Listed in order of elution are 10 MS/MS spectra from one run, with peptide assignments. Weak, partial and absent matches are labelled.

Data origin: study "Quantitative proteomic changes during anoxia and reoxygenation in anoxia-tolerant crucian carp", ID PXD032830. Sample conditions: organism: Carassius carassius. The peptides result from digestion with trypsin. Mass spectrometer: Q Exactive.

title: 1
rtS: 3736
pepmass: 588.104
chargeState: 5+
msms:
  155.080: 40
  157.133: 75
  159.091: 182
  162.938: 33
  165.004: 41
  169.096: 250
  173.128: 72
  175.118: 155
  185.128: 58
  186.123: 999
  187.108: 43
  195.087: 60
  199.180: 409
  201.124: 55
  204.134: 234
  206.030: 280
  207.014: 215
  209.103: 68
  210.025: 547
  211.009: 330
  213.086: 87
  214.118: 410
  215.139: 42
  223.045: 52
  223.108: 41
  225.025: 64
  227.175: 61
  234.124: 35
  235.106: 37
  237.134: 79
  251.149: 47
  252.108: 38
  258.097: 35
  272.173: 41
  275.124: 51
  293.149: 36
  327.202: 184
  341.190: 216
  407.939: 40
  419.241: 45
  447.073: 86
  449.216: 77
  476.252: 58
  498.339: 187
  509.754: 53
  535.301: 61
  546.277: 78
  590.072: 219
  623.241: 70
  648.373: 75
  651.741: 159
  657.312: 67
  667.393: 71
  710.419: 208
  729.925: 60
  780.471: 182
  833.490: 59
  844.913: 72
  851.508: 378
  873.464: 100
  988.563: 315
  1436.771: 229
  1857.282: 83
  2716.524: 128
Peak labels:
204.134 y2
341.190 y3
667.393 y6
780.471 y7
851.508 y8
988.563 y9
1436.771 y13
214.118 b2
327.202 b3
187.108 y2-NH3
186.123 a2
449.216 PDVH internal
657.312 PDVHHA internal
159.091 W immonium
Peptide candidates: {"NVIIWGNHSSTQYPDVHHAIVNLHGK": 0.90}
Modified residues: none | Backbone bonds with an ion: 9 of 25

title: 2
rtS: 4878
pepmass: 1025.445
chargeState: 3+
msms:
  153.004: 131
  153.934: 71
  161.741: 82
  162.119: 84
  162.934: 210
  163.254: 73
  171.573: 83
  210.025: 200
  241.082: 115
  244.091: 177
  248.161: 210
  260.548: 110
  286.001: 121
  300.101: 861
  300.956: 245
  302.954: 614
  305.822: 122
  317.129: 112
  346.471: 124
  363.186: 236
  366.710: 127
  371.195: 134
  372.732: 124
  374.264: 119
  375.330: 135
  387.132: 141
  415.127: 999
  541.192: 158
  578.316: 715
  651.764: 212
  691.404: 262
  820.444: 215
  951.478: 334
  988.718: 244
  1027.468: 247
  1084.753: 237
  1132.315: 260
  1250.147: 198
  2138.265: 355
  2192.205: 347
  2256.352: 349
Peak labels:
248.161 y2
363.186 y3
578.316 y5
691.404 y6
820.444 y7
951.478 y8
317.129 b3
300.101 b3-NH3
415.127 b4-NH3
Peptide candidates: {"QGMDLSANQDEEGDQETFQMEISKDTK": 0.90}
Modified residues: none | Backbone bonds with an ion: 7 of 26

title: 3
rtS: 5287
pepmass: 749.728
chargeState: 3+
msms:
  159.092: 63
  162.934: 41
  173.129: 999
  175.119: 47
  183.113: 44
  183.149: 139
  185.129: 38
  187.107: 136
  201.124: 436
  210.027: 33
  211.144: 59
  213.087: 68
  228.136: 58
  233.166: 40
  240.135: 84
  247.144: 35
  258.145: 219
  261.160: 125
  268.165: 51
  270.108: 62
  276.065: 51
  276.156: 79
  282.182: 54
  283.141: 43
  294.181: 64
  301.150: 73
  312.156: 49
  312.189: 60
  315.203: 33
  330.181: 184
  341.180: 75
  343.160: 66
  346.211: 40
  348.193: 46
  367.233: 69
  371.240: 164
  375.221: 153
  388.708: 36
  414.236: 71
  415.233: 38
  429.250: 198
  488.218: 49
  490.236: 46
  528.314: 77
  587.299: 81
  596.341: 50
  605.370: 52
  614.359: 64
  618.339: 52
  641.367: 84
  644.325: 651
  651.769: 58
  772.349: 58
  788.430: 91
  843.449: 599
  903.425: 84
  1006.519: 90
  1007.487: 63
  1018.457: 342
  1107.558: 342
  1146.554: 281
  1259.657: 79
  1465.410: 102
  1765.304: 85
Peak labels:
276.156 y2
375.221 y3
587.299 y5
644.325 y6
903.425 y8
1018.457 y9
1146.554 y10
201.124 b2
614.359 b6
258.145 y2-H2O
183.113 b2-H2O
596.341 b6-H2O
173.129 a2
213.087 PD internal
228.136 VQ internal
233.166 FL-CO internal
261.160 FL internal
270.108 GPD internal
276.065 DC(cam) internal
301.150 GKD internal
312.156 PDV internal
343.160 DVQ internal
414.236 LGKD internal
Peptide candidates: {"SLLGKDVQFLKDC(cam)VGPDVEK": 0.90}
Modified residues: carbamidomethylation on C13 | Backbone bonds with an ion: 9 of 19

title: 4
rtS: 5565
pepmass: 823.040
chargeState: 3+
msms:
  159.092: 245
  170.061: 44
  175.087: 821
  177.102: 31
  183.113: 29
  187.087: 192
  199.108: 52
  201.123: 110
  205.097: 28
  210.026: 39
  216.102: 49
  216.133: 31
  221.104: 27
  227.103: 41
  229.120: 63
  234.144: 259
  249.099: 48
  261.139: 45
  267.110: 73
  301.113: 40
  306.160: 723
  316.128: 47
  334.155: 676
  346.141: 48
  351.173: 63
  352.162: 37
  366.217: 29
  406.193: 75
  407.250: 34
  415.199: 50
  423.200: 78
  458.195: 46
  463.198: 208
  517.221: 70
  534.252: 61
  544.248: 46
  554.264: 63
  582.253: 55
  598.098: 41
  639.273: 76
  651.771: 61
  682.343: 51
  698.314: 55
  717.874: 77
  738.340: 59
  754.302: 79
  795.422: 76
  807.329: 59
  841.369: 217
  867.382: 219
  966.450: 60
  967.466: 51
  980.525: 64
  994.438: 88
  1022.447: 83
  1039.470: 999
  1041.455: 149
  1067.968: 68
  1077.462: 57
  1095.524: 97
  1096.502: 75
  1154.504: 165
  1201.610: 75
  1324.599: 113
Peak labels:
234.144 y2
406.193 y4
534.252 y5
841.369 y8
1039.470 y10
1154.504 y11
1324.599 y13
334.155 b2
463.198 b3
216.133 y2-H2O
517.221 y5-NH3
1022.447 y10-NH3
306.160 a2
183.113 IS-H2O internal
199.108 PT internal
201.123 IS internal
229.120 EV internal
249.099 EH-H2O internal
267.110 EH internal
301.113 QGD internal
316.128 WE internal
415.199 WEV internal
423.200 HGID internal
159.092 W immonium
Peptide candidates: {"FWEVISDEHGIDPTGSYQGDSK": 0.90}
Modified residues: none | Backbone bonds with an ion: 9 of 21

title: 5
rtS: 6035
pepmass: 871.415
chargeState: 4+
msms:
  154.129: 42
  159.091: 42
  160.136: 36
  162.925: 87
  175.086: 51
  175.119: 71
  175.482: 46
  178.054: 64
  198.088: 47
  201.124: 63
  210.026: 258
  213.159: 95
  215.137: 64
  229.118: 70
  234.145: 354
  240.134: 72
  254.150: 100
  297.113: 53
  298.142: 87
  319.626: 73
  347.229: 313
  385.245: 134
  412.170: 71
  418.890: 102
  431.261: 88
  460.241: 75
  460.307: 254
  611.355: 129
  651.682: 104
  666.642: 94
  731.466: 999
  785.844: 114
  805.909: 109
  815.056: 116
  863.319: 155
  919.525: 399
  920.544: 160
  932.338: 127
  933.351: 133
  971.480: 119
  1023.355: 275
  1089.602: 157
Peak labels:
234.145 y2
347.229 y3
731.466 y7
919.525 y9
863.319 b7
1023.355 b8
240.134 b2-H2O
201.124 SL internal
215.137 LT internal
385.245 GTLL internal
Peptide candidates: {"KESENC(cam)DC(cam)LQGFQLTHSLGGGTGSGMGTLLISK": 0.60}

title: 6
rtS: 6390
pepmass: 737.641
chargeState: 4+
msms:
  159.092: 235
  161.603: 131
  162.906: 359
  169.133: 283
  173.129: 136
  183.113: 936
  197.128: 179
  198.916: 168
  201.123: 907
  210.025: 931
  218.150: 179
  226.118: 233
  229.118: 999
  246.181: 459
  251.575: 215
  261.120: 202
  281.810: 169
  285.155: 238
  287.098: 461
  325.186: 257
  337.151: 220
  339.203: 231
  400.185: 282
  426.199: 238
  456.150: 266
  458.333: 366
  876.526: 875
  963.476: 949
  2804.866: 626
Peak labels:
246.181 y2
173.129 y3++
458.333 y4
876.526 y8
229.118 b2
400.185 b4
963.476 b18-H2O++
201.123 a2
169.133 PV-CO internal
197.128 PV internal
285.155 GNL internal
287.098 DGN internal
Peptide candidates: {"IDGNLVVRPYTPVSSDDDKGFVDLVVK": 0.60}

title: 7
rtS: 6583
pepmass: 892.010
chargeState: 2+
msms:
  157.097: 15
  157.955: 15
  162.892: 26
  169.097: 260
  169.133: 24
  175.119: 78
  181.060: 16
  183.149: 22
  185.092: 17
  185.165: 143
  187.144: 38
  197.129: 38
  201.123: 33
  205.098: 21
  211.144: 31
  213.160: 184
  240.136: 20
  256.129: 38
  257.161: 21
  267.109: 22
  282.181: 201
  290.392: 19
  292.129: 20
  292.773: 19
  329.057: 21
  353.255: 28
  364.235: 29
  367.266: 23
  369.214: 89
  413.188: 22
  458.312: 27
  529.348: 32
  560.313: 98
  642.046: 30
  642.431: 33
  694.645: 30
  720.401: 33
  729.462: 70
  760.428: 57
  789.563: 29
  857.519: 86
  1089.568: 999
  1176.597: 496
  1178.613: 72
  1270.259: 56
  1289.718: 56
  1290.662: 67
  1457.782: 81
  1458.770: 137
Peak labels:
175.119 y1
560.313 y5
760.428 y7
1089.568 y10
1176.597 y11
1457.782 y14
213.160 b2
185.165 a2
157.097 VG internal
169.097 PA internal
183.149 LP-CO internal
185.092 SP internal
201.123 LS internal
211.144 LP internal
282.181 LPA internal
369.214 PALS internal
Peptide candidates: {"VLLPALSPTMTVGTVQR": 0.90}
Modified residues: none | Backbone bonds with an ion: 7 of 16

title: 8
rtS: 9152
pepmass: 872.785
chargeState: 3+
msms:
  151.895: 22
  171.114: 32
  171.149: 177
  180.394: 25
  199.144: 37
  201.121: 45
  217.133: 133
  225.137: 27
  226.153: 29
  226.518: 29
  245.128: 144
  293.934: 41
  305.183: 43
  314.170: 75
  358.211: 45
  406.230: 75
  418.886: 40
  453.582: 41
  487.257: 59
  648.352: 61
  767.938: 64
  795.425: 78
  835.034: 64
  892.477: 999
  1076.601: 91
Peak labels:
305.183 y3
406.230 y4
648.352 y6
795.425 y7
892.477 y8
1076.601 y10
199.144 b2
314.170 b3
201.121 y2-NH3
171.149 a2
217.133 PF-CO internal
245.128 PF internal
358.211 IPF internal
487.257 PFLE internal
Peptide candidates: {"VVDYTTAKEFADSLAIPFLETSAK": 0.90}
Modified residues: none | Backbone bonds with an ion: 8 of 23

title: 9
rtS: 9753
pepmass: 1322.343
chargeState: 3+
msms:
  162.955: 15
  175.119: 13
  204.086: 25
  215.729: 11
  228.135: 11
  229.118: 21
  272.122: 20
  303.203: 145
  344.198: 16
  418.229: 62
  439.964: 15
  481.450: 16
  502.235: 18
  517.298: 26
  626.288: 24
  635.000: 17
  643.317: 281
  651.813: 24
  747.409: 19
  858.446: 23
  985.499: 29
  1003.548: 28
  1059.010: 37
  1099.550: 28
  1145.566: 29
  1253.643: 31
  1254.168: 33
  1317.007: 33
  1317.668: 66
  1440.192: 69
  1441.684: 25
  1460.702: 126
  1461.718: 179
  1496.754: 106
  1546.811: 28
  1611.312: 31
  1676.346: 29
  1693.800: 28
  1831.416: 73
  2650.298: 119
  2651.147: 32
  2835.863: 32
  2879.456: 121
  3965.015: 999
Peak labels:
303.203 y3
418.229 y4
517.298 y5
747.409 y7
1611.312 y31++
643.317 b7
985.499 b11
1099.550 b13
1460.702 b16
1059.010 b22++
2650.298 b27
858.446 y8-NH3
626.288 b7-NH3
3965.015 p
228.135 AVG internal
272.122 GVD internal
1461.718 b16 isotope
Peptide candidates: {"RGTGGVDTAAVGGVFDISNADRLGFSEVELVQMVVDGVK": 0.90}
Modified residues: none | Backbone bonds with an ion: 11 of 38

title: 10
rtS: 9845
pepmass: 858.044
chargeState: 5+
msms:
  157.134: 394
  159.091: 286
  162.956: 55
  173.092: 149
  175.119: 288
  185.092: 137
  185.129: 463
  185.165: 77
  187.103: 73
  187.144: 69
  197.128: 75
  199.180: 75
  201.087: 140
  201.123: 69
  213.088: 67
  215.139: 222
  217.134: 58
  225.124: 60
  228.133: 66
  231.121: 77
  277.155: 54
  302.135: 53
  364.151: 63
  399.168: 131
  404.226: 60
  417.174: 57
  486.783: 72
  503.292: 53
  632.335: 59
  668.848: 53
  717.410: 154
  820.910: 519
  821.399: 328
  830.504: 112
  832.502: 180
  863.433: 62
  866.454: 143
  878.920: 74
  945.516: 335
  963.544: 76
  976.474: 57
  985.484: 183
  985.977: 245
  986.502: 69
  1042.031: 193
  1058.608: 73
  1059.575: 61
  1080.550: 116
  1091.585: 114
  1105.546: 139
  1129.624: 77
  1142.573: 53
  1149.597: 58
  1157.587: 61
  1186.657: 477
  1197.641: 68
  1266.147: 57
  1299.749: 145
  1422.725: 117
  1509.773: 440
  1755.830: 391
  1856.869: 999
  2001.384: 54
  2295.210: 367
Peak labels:
175.119 y1
404.226 y4
503.292 y5
632.335 y6
486.783 y9++
1422.725 y13
1509.773 y14
820.910 y15++
1856.869 y17
985.484 y18++
1042.031 y19++
2295.210 y21
1197.641 y22++
1266.147 y23++
1080.550 y28+++
185.129 b2
1755.830 b15
1105.546 b29+++
976.474 y18-H2O++
157.134 a2
173.092 TA internal
187.144 LT-CO internal
197.128 LT-H2O internal
201.087 AE internal
215.139 LT internal
277.155 YL internal
302.135 TAE internal
364.151 AEY internal
Peptide candidates: {"LALTTAEYLAYQC(cam)EKHVLVILTDMSSYAEALREVSAAR": 0.90}
Modified residues: carbamidomethylation on C13 | Backbone bonds with an ion: 16 of 37